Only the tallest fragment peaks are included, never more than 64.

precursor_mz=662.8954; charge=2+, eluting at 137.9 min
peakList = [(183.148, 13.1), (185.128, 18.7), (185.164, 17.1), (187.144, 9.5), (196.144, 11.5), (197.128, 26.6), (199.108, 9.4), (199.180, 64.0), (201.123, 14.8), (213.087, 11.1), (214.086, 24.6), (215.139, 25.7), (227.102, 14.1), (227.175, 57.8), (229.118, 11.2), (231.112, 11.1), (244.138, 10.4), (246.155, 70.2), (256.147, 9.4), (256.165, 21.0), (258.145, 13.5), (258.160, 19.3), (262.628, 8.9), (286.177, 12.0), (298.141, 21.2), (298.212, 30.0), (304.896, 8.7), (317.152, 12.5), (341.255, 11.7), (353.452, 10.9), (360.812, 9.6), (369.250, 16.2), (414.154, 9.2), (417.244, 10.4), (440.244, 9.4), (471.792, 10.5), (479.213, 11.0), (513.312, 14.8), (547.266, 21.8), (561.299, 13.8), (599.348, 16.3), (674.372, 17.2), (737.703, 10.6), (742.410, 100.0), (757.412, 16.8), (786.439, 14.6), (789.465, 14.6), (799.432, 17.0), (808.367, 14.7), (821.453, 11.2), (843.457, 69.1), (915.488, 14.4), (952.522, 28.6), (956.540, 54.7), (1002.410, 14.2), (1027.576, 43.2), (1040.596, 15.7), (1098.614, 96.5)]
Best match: LLAALTPVELER
Assignment confidence: 99%
Formula: C60H105N15O18 | Theoretical neutral mass: 1323.7762 Da | Mass error: +0.0 ppm | Explained intensity: 54% | Taxon: Chlorobaculum tepidum | Neutral mass: 1323.776 Da
Ions assigned: 185.128 = internal LA, 187.144 = internal LT-CO, 197.128 = internal PV, 199.108 = internal TP, 199.180 = a2, 201.123 = internal VE-CO, 215.139 = internal LT, 227.175 = b2, 229.118 = internal VE, 256.165 = internal LAA, 286.177 = internal ALT, 298.212 = b3, 341.255 = a4, 369.250 = b4, 417.244 = y3, 742.410 = y6, 843.457 = y7, 956.540 = y8, 1027.576 = y9, 1098.614 = y10

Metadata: The specimen is from Chlorobaculum tepidum TLS. Conditions of this sample: material: whole cell lysate; time: 40 hours post incubation. Cleaved with trypsin. Fragment ions were generated by HCD.